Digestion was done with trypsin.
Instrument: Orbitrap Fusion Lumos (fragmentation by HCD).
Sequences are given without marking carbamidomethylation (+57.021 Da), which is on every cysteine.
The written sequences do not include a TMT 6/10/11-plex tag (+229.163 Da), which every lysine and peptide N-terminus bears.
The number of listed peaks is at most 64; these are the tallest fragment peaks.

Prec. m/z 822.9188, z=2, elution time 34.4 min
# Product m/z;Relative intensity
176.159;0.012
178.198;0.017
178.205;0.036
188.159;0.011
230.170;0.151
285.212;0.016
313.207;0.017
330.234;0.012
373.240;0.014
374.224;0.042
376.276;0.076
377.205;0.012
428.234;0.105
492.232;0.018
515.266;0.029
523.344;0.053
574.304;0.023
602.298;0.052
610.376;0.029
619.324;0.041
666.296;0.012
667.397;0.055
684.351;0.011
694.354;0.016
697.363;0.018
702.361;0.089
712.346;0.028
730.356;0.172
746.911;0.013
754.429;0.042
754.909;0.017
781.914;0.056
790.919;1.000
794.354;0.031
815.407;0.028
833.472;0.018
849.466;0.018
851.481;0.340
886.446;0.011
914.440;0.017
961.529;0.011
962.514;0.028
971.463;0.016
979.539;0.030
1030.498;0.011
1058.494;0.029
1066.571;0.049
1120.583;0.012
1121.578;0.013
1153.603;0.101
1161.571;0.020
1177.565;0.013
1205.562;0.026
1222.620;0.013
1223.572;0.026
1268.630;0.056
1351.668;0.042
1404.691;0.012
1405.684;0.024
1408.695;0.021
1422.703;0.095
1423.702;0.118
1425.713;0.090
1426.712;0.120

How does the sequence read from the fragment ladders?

Precursor neutral mass is 1643.823 Da (m/z 822.9188, charge state 2+).

y series | from C-terminus | start H2O + H+ (19.018):
y1 376.276: +357.258 = K(+229.16)
y2 523.344: +147.068 = F
y3 610.376: +87.032 = S
y4 667.397: +57.021 = G
y5 754.429: +87.032 = S
y6 851.481: +97.052 = P
y7 979.539: +128.058 = Q
y8 1066.571: +87.032 = S
y9 1153.603: +87.032 = S
y10 1268.630: +115.027 = D
Step from the final y ion to the whole peptide (MH+): 376.20 = M(+15.99) with the terminal +229.16

b fragments, read from the N-terminus, starting with one proton (1.007):
b1 377.205: +376.198 = M(+15.99) with the terminal +229.16
b2 492.232: +115.027 = D
b4 666.296: +174.064 = a mass that would fit S + S
b5 794.354: +128.058 = Q

Record: peptide M(ox)DSSQPSGSFK, matched; mass 1643.823 Da, calculated.

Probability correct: 99%
What each peak is: 230.17 is intact tag; 376.28 is y1; 377.21 is b1; 428.23 is b2-CH4SO; 492.23 is b2; 515.27 is b3-CH4SO; 523.34 is y2; 602.30 is b4-CH4SO; 610.38 is y3; 666.30 is b4; 667.40 is y4; 730.36 is b5-CH4SO; 754.43 is y5; 790.92 is prec-CH4SO(2+); 794.35 is b5; 833.47 is y6-H2O; 851.48 is y6; 914.44 is b7-CH4SO; 961.53 is y7-H2O; 962.51 is y7-NH3; 971.46 is b8-CH4SO; 979.54 is y7; 1058.49 is b9-CH4SO; 1066.57 is y8; 1153.60 is y9; 1205.56 is b10-CH4SO; 1268.63 is y10